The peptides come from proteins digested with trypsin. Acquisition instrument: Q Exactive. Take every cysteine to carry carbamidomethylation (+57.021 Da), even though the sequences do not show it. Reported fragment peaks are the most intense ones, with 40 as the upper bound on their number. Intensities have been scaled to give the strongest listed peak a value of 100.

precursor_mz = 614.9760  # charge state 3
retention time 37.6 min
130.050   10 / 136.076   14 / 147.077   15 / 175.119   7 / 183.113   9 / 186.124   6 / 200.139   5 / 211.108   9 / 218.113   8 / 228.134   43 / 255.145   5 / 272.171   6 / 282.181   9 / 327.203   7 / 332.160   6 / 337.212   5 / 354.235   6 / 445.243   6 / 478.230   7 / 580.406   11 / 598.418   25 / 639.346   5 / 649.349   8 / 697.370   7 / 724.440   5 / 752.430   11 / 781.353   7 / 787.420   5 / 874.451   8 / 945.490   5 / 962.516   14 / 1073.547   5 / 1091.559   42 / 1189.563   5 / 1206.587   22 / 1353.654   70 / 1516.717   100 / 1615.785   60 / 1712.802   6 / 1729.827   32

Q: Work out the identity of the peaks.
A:
- y1, 175.119
- y2, 272.171
- y3^2+, 186.124
- y9, 962.516
- y10, 1091.559
- y11, 1206.587
- y12, 1353.654
- y13, 1516.717
- y14, 1615.785
- y15, 1729.827
- b2, 228.134
- b3, 327.203
- y2-NH3, 255.145
- y7-NH3, 787.420
- y8-NH3, 874.451
- y9-NH3, 945.490
- y10-H2O, 1073.547
- y11-NH3, 1189.563
- y15-NH3, 1712.802
- b2-NH3, 211.108
- a2, 200.139
- immonium Y, 136.076

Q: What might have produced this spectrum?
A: INVYFDEASGGRYVPR
ID confidence: very strong

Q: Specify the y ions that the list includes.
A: y1, y2, y3, y9, y10, y11, y12, y13, y14 and y15.

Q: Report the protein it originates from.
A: Tubulin beta chain (Tub4, A9SJR1, Physcomitrium patens), residues 47 to 62.

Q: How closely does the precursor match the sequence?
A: The calculated value is m/z 614.9760, and the resulting error is +0.1 ppm.